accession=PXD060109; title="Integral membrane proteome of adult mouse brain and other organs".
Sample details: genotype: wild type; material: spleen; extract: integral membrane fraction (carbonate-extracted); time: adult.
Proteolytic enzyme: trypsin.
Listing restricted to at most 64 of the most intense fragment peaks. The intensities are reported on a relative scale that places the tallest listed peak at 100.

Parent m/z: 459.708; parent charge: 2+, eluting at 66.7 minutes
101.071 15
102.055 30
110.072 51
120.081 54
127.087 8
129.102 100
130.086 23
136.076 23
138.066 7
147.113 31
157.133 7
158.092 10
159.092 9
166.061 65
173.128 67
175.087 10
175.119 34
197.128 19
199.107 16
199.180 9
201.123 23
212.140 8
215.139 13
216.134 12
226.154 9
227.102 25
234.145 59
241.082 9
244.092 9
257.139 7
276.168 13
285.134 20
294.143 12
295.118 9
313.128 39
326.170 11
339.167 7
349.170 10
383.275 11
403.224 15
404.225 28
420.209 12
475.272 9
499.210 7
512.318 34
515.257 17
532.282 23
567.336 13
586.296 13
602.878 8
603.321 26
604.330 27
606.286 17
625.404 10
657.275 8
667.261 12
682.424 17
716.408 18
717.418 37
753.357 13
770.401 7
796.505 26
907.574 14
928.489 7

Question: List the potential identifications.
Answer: (fo)-HFWADSK
P(correct): 90%
Other candidates: none

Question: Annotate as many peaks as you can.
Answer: 147.11 -> y1; 234.15 -> y2; 349.17 -> y3; 420.21 -> y4; 606.29 -> y5; 753.36 -> y6; 166.06 -> b1; 313.13 -> b2; 499.21 -> b3; 129.10 -> y1-H2O; 130.09 -> y1-NH3; 216.13 -> y2-H2O; 295.12 -> b2-H2O; 667.26 -> b5-H2O; 138.07 -> a1; 285.13 -> a2; 110.07 -> imm(H); 120.08 -> imm(F); 159.09 -> imm(W)

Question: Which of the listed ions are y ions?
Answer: y1, y2, y3, y4, y5 and y6.

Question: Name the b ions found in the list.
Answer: b1, b2 and b3.